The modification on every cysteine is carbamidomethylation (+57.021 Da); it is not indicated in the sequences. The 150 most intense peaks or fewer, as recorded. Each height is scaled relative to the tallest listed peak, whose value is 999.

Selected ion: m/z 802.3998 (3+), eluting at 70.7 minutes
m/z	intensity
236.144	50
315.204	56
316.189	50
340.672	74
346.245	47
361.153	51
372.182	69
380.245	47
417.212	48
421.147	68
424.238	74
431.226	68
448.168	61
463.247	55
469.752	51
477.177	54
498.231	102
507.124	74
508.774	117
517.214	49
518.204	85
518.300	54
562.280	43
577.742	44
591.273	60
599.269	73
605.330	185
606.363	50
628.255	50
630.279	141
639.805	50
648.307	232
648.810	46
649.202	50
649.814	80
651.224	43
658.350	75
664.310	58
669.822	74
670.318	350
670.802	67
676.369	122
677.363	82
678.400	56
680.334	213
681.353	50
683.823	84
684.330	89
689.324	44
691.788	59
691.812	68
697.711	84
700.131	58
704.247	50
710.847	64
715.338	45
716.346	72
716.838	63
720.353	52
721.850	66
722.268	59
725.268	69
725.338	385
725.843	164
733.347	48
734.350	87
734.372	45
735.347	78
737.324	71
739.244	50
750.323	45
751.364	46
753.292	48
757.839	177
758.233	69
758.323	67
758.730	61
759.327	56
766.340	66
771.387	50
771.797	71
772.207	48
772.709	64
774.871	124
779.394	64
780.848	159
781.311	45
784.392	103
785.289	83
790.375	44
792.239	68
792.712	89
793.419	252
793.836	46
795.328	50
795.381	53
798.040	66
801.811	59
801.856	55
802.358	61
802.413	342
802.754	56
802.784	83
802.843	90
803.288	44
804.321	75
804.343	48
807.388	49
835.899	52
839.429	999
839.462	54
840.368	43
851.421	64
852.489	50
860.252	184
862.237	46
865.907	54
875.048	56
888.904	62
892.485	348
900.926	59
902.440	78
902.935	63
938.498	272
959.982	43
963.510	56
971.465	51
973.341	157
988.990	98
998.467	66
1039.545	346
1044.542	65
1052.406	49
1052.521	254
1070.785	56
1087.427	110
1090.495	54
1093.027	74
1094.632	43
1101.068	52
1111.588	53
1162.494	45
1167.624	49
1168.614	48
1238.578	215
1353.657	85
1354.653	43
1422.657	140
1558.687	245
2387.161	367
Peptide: KHEGLDIVCADGATVYAPFDVK, probability 99%
Mods: only the fixed ones
Chemical formula: C107H165N27O34S
Calculated mass: 2404.1733 Da
Explained intensity: 35%
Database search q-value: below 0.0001
Fragment ions: 340.672: b(6)++ | 431.226: int. VYAP | 469.752: y(8)++ | 562.280: b(10)++ | 605.330: y(5) | 648.307: b(12)++ | 648.810: b(12)++ isotope | 658.350: y(6)-H2O | 676.369: y(6) | 680.334: b(6) | 683.823: b(13)++ | 684.330: b(13)++ isotope | 725.338: b(14)-H2O++ | 725.843: b(14)-H2O++ isotope | 734.350: b(14)++ | 774.871: b(15)-H2O++ | 793.419: b(7) | 839.429: y(7) | 892.485: b(8) | 900.926: b(17)++ | 938.498: y(8) | 1039.545: y(9) | 1052.521: b(9) | 1238.578: b(11) | 1353.657: y(13) | 1354.653: y(13) isotope

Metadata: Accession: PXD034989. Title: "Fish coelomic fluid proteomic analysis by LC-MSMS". Cleavage enzyme: trypsin. What were the spectra measured on? timsTOF Pro.